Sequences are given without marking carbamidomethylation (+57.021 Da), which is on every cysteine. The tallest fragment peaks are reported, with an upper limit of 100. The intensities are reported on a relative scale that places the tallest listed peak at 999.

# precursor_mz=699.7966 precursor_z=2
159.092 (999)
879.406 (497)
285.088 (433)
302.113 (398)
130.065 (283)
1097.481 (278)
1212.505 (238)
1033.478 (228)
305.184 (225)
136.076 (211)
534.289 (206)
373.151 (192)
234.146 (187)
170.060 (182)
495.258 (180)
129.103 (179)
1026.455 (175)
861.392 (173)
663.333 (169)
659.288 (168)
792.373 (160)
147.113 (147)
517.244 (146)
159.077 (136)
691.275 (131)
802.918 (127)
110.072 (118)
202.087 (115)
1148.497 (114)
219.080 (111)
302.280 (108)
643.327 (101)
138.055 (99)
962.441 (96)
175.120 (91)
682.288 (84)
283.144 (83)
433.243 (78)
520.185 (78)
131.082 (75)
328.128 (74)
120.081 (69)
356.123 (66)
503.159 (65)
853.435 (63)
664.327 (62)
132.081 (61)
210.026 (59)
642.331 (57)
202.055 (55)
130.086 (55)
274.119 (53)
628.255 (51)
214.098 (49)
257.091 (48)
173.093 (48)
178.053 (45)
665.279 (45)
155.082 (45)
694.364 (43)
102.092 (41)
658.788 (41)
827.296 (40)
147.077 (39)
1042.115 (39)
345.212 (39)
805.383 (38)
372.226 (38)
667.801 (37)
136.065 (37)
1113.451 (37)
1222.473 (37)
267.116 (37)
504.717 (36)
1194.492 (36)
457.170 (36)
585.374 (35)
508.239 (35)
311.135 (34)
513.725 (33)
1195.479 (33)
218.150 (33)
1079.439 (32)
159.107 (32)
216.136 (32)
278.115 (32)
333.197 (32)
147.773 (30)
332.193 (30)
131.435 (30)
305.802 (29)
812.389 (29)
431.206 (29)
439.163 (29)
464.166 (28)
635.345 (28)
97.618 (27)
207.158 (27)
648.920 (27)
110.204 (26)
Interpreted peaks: y1 = 147.113, y2 = 234.146, y3 = 305.184, y4 = 433.243, y5 = 534.289, y6 = 663.333, y7 = 792.373, y8 = 879.406, y9 = 1026.455, y9++ = 513.725, y10 = 1097.481, y11 = 1212.505, b2 = 302.113, b3 = 373.151, b4 = 520.185, y1-H2O = 129.103, y1-NH3 = 130.086, y2-H2O = 216.136, y8-H2O = 861.392, y8-H2O++ = 431.206, y9-CH4SO = 962.441, y9-H2O++ = 504.717, y10-CH4SO = 1033.478, y11-H2O = 1194.492, y11-NH3 = 1195.479, a2 = 274.119, precursor-CH4SO++ = 667.801, precursor-NH3++ = 691.275, int. AS-CO = 131.082, int. AS = 159.077, int. AM[+15.9949] = 219.080, imm. W = 159.092
Top hit: WDAM[+15.9949]SEETQASK - very high
Formula: C57H87N15O24S
Calculated monoisotopic mass: 1397.5769 Da
Precursor mass error: +1.2 ppm
Bond coverage: 11 of 11
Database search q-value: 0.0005
Precursor neutral mass: 1397.579 Da
Termini: one end was not made by the enzyme
Stretches of unproven order: none

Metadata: This sample is of Ectocarpus siliculosus origin. Sample conditions: strain: Ec32; material: histones from isolated nuclei; extract: acid-extracted histones, SDS-PAGE gel band, protease digest. The sample was digested using trypsin. Fragmentation: HCD; instrument: Q Exactive HF-X.